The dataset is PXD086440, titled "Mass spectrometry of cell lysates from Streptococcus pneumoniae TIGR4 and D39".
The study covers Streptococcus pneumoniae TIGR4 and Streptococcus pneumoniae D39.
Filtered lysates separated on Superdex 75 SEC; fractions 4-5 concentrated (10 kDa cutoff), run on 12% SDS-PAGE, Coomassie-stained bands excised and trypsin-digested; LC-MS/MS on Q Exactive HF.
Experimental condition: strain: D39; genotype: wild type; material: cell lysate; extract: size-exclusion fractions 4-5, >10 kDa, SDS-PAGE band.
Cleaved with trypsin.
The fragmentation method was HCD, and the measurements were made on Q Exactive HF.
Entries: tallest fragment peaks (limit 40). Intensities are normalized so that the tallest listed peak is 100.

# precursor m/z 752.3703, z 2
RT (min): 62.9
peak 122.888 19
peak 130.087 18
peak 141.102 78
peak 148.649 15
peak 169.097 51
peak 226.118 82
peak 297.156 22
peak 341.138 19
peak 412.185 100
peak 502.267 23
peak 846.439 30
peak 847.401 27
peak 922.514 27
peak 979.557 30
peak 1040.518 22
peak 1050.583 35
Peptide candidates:
#1 [Delta:H(2)C(2)]-AAGADFVGEDDLVAK: tentative
Peak assignments:
b2: 169.10
b3: 226.12
b4: 297.16
b5: 412.19
y1-NH3: 130.09
a2: 141.10